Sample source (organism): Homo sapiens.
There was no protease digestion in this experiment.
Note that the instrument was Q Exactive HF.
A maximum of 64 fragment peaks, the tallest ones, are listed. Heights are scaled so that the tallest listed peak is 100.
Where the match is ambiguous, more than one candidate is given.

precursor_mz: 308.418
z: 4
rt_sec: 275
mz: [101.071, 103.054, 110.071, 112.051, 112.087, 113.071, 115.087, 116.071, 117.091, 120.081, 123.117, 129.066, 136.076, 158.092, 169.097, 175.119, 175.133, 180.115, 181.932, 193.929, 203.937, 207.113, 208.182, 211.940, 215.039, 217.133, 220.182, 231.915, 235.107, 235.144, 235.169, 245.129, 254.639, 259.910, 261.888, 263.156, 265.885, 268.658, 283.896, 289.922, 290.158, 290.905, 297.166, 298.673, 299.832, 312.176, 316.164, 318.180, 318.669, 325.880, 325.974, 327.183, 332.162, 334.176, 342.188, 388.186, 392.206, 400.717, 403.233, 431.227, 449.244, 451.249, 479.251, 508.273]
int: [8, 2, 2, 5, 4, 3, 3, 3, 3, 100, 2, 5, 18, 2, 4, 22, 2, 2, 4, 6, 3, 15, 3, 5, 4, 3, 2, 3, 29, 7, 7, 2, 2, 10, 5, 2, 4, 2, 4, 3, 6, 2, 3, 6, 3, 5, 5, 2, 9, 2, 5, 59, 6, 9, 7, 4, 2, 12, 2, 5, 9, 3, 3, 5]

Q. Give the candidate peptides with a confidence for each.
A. AYVPFGAGRHR
Confidence: 0.99

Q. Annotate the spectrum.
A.
  101.071 int. GA-CO
  110.071 immonium H
  112.087 immonium R-NH3
  120.081 immonium F
  129.066 int. GA
  136.076 immonium Y
  158.092 y1-NH3
  175.119 y1
  207.113 a2
  217.133 int. PF-CO
  235.107 b2
  245.129 int. PF
  254.639 y4-NH3²⁺
  263.156 y4²⁺
  290.158 y5-NH3²⁺
  298.673 y5²⁺
  299.832 y8³⁺
  312.176 y2
  316.164 b3-H2O
  318.669 y6-NH3²⁺
  327.183 y6²⁺
  334.176 b3
  342.188 int. GAGR
  392.206 y7-NH3²⁺
  400.717 y7²⁺
  403.233 a4
  431.227 b4
  449.244 y8²⁺
  451.249 y3-NH3
  508.273 y4-NH3

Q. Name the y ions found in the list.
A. y1, y2, y4, y5, y6, y7 and y8.

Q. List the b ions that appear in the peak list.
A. b2, b3 and b4.

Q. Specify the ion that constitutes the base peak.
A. The ion at m/z 120.081 is immonium F, corresponding to the immonium ion of phenylalanine.

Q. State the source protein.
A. Lanosterol 14-alpha demethylase (CYP51A1, Q16850), residues 444 to 454.